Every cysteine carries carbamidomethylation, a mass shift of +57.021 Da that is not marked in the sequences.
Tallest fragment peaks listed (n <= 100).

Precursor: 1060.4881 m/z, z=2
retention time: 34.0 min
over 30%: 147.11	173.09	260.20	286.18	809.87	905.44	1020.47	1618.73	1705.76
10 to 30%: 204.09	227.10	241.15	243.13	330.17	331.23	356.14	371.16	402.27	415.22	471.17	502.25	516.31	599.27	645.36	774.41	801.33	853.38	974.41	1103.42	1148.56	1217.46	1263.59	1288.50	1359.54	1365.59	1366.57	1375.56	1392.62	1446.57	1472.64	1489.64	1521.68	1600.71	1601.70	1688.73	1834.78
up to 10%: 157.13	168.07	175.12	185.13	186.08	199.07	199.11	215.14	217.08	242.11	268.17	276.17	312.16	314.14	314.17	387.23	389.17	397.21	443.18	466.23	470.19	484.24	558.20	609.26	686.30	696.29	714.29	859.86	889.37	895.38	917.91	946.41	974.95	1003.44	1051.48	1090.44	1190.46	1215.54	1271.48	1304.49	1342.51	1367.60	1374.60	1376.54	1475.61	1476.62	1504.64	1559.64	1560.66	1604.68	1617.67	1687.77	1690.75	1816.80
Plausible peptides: {"TALESPEEDKDMEENAALK": "99%"}
Formula: C87H142N22O37S; Error: -0.5 ppm; Explained intensity: 71%; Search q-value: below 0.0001; Observed mass: 2118.962 Da
Ions assigned: y1 (147.11) | y2 (260.20) | y3 (331.23) | y4 (402.27) | y5 (516.31) | y6 (645.36) | y7 (774.41) | y8 (905.44) | y9 (1020.47) | y10 (1148.56) | y11 (1263.59) | y12 (1392.62) | y13 (1521.68) | y14 (1618.73) | y14^2 (809.87) | y15 (1705.76) | y15^2 (853.38) | y16 (1834.78) | y16^2 (917.91) | b2 (173.09) | b3 (286.18) | b4 (415.22) | b5 (502.25) | b11 (1215.54) | b13 (1475.61) | b14 (1604.68) | b15^2 (859.86) | b16^2 (895.38) | y9-NH3 (1003.44) | y13-NH3 (1504.64) | y14-H2O (1600.71) | y14-NH3 (1601.70) | y15-NH3 (1688.73) | y16-H2O (1816.80) | b3-H2O (268.17) | b4-H2O (397.21) | b5-H2O (484.24) | b11-H2O^2 (599.27) | a4 (387.23) | parent-H2O^2 (1051.48) | internal-AL-CO (157.13) | internal-AL (185.13) | internal-ES-H2O (199.07) | internal-PE-CO (199.11) | internal-LE-CO (215.14) | internal-ES (217.08) | internal-PE (227.10) | internal-LE (243.13) | internal-LES-H2O (312.16) | internal-ESP (314.14) | internal-ALE (314.17) | internal-LES (330.17) | internal-PEE (356.14) | internal-ESPE (443.18) | internal-PEED (471.17) | internal-PEEDKD (714.29) | b13 M+1 (1476.62)

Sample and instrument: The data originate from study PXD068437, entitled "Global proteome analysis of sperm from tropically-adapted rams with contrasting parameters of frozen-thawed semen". Species sampled: Ovis aries. Recorded for this sample: strain: hair sheep. The proteins underwent trypsin digestion. The spectra were recorded on Q Exactive Plus.